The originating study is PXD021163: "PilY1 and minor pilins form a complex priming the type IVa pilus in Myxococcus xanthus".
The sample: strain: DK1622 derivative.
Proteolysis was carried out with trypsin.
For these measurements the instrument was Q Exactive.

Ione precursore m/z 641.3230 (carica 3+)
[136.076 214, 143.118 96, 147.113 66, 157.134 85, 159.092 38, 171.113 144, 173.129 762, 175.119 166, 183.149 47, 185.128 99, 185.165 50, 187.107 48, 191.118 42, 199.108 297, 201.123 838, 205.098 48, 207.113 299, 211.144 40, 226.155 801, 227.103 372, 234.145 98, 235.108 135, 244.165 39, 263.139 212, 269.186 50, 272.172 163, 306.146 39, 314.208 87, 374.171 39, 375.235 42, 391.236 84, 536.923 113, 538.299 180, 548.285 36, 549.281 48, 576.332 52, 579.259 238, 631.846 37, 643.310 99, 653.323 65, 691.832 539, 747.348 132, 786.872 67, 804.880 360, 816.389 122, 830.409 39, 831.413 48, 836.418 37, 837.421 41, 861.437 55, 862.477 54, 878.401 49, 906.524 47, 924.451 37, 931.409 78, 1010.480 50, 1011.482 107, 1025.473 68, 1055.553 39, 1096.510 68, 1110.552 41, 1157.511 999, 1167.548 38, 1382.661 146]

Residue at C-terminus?
Arginine [R].

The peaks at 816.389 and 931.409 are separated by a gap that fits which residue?
That is a gap of 115.020, so it matches aspartate (D) (residue mass 115.027).

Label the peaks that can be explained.
175.119 -> y1; 375.235 -> y3; 538.299 -> y4; 653.323 -> y5; 816.389 -> y6; 931.409 -> y7; 1157.511 -> y9; 579.259 -> y9++; 643.310 -> y10++; 1382.661 -> y11; 691.832 -> y11++; 804.880 -> y13++; 536.923 -> y13+++; 201.123 -> b2; 314.208 -> b3; 747.348 -> y12-H2O++; 173.129 -> a2; 183.149 -> internal IP-CO; 199.108 -> internal PE-CO; 211.144 -> internal IP; 226.155 -> internal PK; 227.103 -> internal PE; 136.076 -> imm(Y)

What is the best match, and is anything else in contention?
SLIPEPKPEDYDYLSR, 0.99